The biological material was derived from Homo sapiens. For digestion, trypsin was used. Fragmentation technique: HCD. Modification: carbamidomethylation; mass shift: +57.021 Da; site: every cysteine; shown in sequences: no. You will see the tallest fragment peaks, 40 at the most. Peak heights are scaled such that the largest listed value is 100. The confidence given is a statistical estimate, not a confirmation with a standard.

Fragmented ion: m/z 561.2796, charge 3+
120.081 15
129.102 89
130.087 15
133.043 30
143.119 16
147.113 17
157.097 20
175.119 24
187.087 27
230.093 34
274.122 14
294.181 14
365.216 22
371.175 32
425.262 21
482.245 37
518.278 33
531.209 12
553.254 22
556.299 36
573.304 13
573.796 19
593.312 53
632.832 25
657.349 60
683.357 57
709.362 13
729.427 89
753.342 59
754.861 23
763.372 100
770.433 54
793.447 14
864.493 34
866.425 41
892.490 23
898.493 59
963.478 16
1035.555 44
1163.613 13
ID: [+43.0058]-ICTTQHQLTMHIR
ID confidence: almost certain
Competing matches: none close
Molecular formula: C69H116N24O21S2
From protein: Ras-responsive element-binding protein 1 (RREB1, Q92766)
Position in protein: 74-86
Organism: Homo sapiens
Peak assignments: a1 (129.10), Imm-C(cam) (133.04), b1 (157.10), y1 (175.12), y3 (425.26), y8++ (518.28), y4 (556.30), y9-H2O++ (573.30), y9-NH3++ (573.80), y10++ (632.83), y5 (657.35), y11++ (683.36), y12-NH3++ (754.86), y12++ (763.37), y6 (770.43), y7 (898.49), y8 (1035.56), y9 (1163.61)